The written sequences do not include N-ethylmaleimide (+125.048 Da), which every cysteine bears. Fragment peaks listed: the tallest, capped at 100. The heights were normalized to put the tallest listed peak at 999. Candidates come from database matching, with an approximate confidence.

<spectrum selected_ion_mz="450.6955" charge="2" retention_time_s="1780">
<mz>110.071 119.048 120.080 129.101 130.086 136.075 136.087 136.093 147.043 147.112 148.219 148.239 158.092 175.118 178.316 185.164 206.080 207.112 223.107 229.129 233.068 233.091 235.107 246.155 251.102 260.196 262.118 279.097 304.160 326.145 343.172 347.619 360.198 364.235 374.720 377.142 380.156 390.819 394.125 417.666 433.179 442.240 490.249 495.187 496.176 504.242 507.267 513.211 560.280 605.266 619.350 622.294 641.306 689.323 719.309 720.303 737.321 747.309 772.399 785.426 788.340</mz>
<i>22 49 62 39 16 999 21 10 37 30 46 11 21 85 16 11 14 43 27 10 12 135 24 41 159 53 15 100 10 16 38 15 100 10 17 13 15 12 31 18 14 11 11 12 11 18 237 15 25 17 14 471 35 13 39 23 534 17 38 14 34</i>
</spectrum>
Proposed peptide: YDDFNAR
Match confidence: very high
Formula: C39H53N11O14
Bonds covered: 6 of 6
Observed mass: 899.376 Da
Specificity: one end was not made by the enzyme
Residues whose order the peaks leave open: none
Peaks accounted for: 136.08 immonium Y; 737.32 y(6); 622.29 y(5); 507.27 y(4); 251.10 a(2); 360.20 y(3); 279.10 b(2); 175.12 y(1); 120.08 immonium F; 246.16 y(2); 719.31 y(6)-H2O; 343.17 y(3)-NH3; 394.13 b(3); 158.09 y(1)-NH3; 605.27 y(5)-NH3; 262.12 FN internal; 377.14 DFN internal; 229.13 y(2)-NH3

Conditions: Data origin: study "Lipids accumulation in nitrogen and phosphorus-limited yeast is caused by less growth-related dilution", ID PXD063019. Organisms in this study: Yarrowia lipolytica and Rhodotorula toruloides. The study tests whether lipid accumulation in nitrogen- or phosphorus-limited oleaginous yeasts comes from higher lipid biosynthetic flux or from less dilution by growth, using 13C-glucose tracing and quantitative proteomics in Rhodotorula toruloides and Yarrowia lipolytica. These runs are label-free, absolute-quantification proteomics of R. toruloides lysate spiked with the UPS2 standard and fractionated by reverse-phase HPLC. Recorded for this sample: strain: IFO0880; material: cells; method: label-free data-dependent acquisition, Orbitrap Fusion Lumos. Enzyme: trypsin. Fragmentation by HCD.